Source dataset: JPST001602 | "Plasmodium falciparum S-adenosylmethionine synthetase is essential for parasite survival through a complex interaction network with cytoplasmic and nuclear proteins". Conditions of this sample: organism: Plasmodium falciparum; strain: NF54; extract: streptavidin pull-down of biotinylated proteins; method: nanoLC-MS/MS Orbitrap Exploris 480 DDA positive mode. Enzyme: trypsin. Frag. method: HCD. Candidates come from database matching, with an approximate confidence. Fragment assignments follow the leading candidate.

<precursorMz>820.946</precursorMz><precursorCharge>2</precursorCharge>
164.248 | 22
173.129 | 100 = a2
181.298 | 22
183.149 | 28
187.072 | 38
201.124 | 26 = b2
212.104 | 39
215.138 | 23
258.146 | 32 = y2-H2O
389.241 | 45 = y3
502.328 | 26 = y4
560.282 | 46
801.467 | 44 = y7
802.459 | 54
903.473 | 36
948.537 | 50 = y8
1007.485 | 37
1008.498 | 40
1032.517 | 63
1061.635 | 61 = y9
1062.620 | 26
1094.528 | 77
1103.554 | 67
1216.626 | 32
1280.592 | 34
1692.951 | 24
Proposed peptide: SLDTYIFGELILEK
Confidence: 0.90
Modified residues: none; Intensity explained: 35%; Backbone bonds with an ion: 6 of 13; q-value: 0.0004; Neutral mass: 1639.877 Da